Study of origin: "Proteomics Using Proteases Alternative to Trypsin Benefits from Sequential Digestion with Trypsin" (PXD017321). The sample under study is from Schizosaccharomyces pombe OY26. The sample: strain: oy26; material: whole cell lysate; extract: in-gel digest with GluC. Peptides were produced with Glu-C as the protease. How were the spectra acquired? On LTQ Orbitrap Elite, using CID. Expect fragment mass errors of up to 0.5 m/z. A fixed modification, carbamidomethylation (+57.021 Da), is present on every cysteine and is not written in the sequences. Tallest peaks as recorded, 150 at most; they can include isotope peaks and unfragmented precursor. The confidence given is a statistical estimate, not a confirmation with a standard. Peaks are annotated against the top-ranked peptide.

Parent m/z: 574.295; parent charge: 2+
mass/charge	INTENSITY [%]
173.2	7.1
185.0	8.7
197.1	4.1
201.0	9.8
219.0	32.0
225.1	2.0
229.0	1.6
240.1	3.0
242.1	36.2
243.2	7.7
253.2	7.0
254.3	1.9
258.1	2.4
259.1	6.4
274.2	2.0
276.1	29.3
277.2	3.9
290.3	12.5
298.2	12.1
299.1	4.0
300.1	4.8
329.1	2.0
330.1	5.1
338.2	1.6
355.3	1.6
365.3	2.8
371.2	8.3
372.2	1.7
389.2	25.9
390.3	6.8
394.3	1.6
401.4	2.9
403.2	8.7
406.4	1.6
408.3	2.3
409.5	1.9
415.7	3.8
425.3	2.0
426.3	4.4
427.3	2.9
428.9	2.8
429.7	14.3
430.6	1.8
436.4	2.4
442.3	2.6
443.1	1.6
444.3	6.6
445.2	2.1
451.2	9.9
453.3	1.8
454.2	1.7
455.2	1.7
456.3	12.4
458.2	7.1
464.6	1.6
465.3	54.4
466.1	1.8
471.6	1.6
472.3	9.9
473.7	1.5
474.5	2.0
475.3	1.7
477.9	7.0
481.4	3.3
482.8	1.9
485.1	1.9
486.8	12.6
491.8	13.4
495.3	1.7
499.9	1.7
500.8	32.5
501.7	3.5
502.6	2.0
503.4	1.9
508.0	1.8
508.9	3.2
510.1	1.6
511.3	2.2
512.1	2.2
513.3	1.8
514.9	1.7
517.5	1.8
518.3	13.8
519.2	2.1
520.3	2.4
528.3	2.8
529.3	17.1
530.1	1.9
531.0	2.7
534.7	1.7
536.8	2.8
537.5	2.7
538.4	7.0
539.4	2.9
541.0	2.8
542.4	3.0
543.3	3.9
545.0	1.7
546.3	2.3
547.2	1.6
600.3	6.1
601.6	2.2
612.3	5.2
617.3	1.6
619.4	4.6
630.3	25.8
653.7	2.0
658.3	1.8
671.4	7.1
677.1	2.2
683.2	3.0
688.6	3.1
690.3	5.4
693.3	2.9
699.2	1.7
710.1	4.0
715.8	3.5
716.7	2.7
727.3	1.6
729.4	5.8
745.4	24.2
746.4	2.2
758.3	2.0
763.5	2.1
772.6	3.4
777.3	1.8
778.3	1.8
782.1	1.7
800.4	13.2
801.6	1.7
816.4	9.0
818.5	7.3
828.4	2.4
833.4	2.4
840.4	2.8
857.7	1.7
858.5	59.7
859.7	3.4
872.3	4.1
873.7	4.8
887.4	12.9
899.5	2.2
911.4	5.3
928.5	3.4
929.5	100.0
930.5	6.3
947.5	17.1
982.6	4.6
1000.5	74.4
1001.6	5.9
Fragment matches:
| m/z | ion |
|---|---|
| 219.0 | y2 |
| 290.3 | y3 |
| 403.2 | y4 |
| 518.3 | y5 |
| 690.3 | y7 |
| 818.5 | y8 |
| 947.5 | y9 |
| 201.0 | b2 |
| 330.1 | b3 |
| 458.2 | b4 |
| 529.3 | b5 |
| 630.3 | b6 |
| 745.4 | b7 |
| 858.5 | b8 |
| 429.7 | b8++ |
| 929.5 | b9 |
| 1000.5 | b10 |
| 500.8 | b10++ |
| 800.4 | y8-H2O |
| 511.3 | b5-H2O |
| 840.4 | b8-H2O |
| 982.6 | b10-H2O |
| 173.2 | a2 |
| 465.3 | b9++ or y9-H2O++ |
| 519.2 | y5 isotope |
| 746.4 | b7 isotope |
| 1001.6 | b10 isotope |
Candidate: SLEKATDIAAE
Est. probability: 99%
Also possible: none close
PTMs: none | Monoisotopic mass: 1146.5768 Da | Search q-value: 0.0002 | Observed mass: 1146.575 Da